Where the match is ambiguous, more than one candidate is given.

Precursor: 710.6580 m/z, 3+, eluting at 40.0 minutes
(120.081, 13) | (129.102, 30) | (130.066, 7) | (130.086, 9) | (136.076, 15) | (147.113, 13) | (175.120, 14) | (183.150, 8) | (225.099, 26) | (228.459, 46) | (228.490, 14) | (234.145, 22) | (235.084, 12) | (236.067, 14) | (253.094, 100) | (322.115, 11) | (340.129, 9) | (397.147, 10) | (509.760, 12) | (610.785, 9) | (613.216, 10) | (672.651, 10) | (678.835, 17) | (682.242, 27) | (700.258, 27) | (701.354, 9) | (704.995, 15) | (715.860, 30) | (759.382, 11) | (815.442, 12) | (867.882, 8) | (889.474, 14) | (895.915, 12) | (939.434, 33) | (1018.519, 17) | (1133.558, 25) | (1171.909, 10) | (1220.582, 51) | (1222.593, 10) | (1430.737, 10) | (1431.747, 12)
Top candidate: DHSGSESPISDEEERLQSK
Match confidence: secure, 99%
Runners-up: none found
Mods: none
Formula: C85H136N26O38
Theoretical neutral mass: 2128.9509 Da
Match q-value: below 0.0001
Source protein: Zinc finger protein SNAI2 (SNAI2, O43623)
Ion assignments: 147.11 (y_1 +K) | 234.15 (y_2 +S) | 889.47 (y_7) | 1018.52 (y_8 +E) | 509.76 (y_8²⁺) | 1133.56 (y_9 +D) | 1220.58 (y_10 +S) | 610.79 (y_10²⁺) | 1430.74 (y_12 +PI) | 715.86 (y_12²⁺) | 759.38 (y_13²⁺ +S) | 895.92 (y_16²⁺ +GSE) | 939.43 (y_17²⁺ +S) | 253.09 (b_2 +DH) | 340.13 (b_3 +S) | 397.15 (b_4 +G) | 613.22 (b_6 +SE) | 700.26 (b_7 +S) | 129.10 (y_1-H2O) | 130.09 (y_1-NH3) | 235.08 (b_2-H2O) | 322.12 (b_3-H2O) | 682.24 (b_7-H2O) | 225.10 (a_2) | 705.00 (p-NH3³⁺) | 1431.75 (y_12 M+1)

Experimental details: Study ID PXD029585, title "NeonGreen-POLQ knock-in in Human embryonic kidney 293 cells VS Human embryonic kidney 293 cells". The biological source of the sample is Homo sapiens. Conditions of this sample: strain: HEK-293T; material: nuclear extract; extract: mNeonGreen-Trap immunoprecipitation. Peptides were produced with trypsin as the protease. Instrument = Orbitrap Exploris 480; fragmentation = HCD.